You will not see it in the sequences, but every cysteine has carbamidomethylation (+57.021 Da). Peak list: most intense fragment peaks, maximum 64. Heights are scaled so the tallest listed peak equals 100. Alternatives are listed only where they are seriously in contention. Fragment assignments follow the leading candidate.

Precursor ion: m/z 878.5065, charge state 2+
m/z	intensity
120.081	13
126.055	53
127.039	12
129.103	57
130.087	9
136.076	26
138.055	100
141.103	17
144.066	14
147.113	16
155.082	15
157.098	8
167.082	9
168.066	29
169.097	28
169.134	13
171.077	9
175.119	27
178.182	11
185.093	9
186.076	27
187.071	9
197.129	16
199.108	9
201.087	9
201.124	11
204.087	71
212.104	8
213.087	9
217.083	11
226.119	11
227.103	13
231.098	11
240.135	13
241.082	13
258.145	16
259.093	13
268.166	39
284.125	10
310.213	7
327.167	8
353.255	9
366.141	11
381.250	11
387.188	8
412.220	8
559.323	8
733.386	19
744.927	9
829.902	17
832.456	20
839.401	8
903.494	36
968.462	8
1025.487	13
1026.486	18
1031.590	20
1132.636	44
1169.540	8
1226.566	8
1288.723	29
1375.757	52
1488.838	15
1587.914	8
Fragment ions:
| m/z | ion |
|---|---|
| 175.12 | y1+ |
| 559.32 | y5+ |
| 733.39 | y7+ |
| 832.46 | y8+ |
| 903.49 | y9+ |
| 1031.59 | y10+ |
| 1132.64 | y11+ |
| 1288.72 | y13+ |
| 1375.76 | y14+ |
| 1488.84 | y15+ |
| 744.93 | y15++ |
| 1587.91 | y16+ |
| 169.10 | b2+ |
| 268.17 | b3+ |
| 381.25 | b4+ |
| 141.10 | a2+ |
| 353.26 | a4+ |
| 240.14 | internal-ISG-H2O |
| 258.15 | internal-ISG |
| 310.21 | internal-PVI |
Peptide call: APVISGVTKAVSSPTVSR
How sure: 99%
Runners-up: -
Elemental formula: C76H134N22O25 | Calculated mass: 1754.9890 Da | Cleavages seen: 11 of 17 | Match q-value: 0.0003 | Neutral mass: 1754.998 Da

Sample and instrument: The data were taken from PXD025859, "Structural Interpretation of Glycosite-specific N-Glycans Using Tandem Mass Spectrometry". Protease: trypsin. Spectra were recorded on Orbitrap Fusion Lumos using HCD fragmentation.